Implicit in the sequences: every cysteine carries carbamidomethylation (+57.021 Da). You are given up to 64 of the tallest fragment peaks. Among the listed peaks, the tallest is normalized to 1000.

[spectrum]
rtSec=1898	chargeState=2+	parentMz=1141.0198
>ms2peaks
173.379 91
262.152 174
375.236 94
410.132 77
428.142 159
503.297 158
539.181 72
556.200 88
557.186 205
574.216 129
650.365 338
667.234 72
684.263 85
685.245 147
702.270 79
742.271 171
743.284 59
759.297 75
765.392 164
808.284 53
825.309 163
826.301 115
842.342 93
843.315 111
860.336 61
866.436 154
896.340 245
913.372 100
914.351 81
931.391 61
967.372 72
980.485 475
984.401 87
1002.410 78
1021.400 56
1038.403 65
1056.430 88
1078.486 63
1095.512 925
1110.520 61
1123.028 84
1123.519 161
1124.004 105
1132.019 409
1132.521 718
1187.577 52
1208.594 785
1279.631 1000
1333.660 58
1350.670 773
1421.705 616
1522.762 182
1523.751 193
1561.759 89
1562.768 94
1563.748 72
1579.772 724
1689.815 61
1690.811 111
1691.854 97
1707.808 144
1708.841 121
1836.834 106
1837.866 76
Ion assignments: 1279.63 -> y11; 1095.51 -> y9; 1208.59 -> y10; 1350.67 -> y12; 1579.77 -> y15; 1132.52 -> p-NH3++; 1421.71 -> y13; 980.49 -> y8; 1132.02 -> p-H2O++; 650.37 -> y5; 557.19 -> b5-NH3; 1522.76 -> y14; 262.15 -> y2; 742.27 -> b7-NH3; 765.39 -> y6; 428.14 -> b4-NH3; 503.30 -> y4; 866.44 -> y7; 685.25 -> b6-NH3; 574.22 -> b5; 843.32 -> b8-NH3; 1690.81 -> y16-NH3; 913.37 -> b9-H2O; 1562.77 -> y15-NH3; 375.24 -> y3; 842.34 -> b8-H2O; 1561.76 -> y15-H2O; 1056.43 -> b11-NH3; 556.20 -> b5-H2O; 984.40 -> b10-H2O; 684.26 -> b6-H2O; 914.35 -> b9-NH3; 702.27 -> b6; 1002.41 -> b10; 759.30 -> b7; 1078.49 -> y9-NH3; 931.39 -> b9; 1689.82 -> y16-H2O; 860.34 -> b8; 1333.66 -> y12-NH3
Top hit: QNSDEQGTAAAIDNTDFQLSR - confident
Modifications: none
Monoisotopic mass: 2280.0254 Da
Precursor error: -0.2 ppm
Intensity explained: 81%
Cleavages seen: 15 of 20
From protein: DUF8094 domain-containing protein (FEAC_28360, A0A0D8FQL1)
Species: Ferrimicrobium acidiphilum
Neutral mass: 2280.025 Da

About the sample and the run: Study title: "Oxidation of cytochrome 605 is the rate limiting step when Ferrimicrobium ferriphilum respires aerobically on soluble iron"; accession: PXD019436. The biological material was derived from Ferrimicrobium acidiphilum DSM 19497. Sample conditions: strain: DSM 19497; material: cells. Digested with trypsin. Instrument used: Orbitrap Fusion. Fragmentation used: HCD.